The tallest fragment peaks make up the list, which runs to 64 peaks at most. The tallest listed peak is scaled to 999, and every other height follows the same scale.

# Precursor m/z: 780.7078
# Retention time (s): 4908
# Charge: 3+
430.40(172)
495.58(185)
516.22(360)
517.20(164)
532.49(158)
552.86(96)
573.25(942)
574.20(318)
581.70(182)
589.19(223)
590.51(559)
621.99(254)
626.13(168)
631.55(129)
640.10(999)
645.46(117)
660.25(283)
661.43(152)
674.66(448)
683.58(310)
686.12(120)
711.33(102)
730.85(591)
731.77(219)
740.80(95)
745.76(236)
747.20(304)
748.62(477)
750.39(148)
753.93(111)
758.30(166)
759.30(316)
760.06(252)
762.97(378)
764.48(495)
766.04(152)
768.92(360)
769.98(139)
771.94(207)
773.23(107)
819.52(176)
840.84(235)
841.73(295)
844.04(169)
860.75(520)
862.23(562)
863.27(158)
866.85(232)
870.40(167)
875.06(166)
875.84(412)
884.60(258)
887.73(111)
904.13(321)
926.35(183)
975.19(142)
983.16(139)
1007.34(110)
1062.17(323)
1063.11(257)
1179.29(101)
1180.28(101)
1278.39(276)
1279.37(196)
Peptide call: (tmt)-TVSQQSFDGVSLDSSGPEDR, 0.99
Formula: C94[13C]4H155N26[15N]O39
Monoisotopic mass: 2339.1080 Da
Precursor mass error: -2.7 ppm
Explained intensity: 43%
Bond coverage: 12 of 19
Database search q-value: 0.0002
From protein: Bridge-like lipid transfer protein family member 3A (BLTP3A, Q6BDS2)
Location: 1101-1120
Protein's organism: Homo sapiens
Stretches of unproven order: T1-V2, S3-Q4, D8-V10, P17-R20
Annotation: y4 (516.22), y5 +G (573.25), y6 +S (660.25), y7 +S (747.20), y8 +D (862.23), y9 +L (975.19), y10 +S (1062.17), y14^2 (740.80), b2 +(tmt)-TV (430.40), b4 +SQ (645.46), b5 +Q (773.23), b7 +SF (1007.34), b10 +DGV (1278.39), b10^2 (640.10), b11^2 +S (683.58), b14^2 +LDS (840.84), b15^2 +S (884.60), b12-H2O^2 (730.85), y5 13C (574.20), y6 13C (661.43), y8 13C (863.27), y10 13C (1063.11), b10 13C (1279.37)

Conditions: The biological material was derived from Homo sapiens. Sample details: run type: fraction series; material: hiPSC-derived pancreatic endocrine cells and adult pancreatic islets (mixed in TMT pool); extract: basic pH reversed-phase peptide fraction. Protease: trypsin. The instrument was Orbitrap Fusion, and the fragmentation method was CID. Fragments were measured at unit resolution, so match them within 0.5 m/z.